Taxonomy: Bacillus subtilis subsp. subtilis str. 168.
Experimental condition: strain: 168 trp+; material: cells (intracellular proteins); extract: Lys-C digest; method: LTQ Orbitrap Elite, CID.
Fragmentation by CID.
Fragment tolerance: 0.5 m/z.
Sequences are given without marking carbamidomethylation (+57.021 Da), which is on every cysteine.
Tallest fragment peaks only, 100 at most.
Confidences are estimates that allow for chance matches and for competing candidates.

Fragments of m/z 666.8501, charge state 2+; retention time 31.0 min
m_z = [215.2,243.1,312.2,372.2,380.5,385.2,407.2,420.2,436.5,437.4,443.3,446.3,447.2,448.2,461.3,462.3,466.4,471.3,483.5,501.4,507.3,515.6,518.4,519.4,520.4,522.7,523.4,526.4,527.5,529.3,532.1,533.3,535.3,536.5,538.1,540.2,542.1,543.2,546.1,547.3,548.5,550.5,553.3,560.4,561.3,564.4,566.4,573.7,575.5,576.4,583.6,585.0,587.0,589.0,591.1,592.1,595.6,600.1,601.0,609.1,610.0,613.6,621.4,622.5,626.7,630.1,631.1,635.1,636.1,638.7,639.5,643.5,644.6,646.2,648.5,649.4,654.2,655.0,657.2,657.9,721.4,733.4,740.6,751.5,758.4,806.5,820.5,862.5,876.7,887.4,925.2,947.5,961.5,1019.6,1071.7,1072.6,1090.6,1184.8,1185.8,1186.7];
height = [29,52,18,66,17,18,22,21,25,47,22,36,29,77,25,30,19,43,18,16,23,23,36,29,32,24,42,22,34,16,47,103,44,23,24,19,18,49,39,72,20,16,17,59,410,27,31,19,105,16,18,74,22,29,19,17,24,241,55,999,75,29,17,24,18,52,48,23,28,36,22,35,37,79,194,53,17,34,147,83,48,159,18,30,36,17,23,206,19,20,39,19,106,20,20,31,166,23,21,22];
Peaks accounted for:
y_4: 446.3
y_5 +E: 575.5
y_7 +SA: 733.4
y_8 +E: 862.5
y_9 +V: 961.5
y_10 +E: 1090.6
b_2 +LE: 243.1
b_3 +E: 372.2
b_4 +V: 471.3
b_5 +E: 600.1
b_7 +SA: 758.4
b_8 +E: 887.4
b_11 +SIV: 1186.7
y_10-H2O: 1072.6
a_2: 215.2
a_4: 443.3
parent-H2O^2: 657.9
y_5+i: 576.4
b_5+i: 601.0
Best hit: LEEVESAESIVK
Reliability: 0.99
Also possible: -
Modifications: none
Monoisotopic mass: 1331.6820 Da
Precursor mass error: +2.7 ppm
Explained intensity: 26%
Bond coverage: 7 of 11
Protein: Glutamate synthase [NADPH] large chain (gltA, P39812)
Protein positions: 851-862
Organism: Bacillus subtilis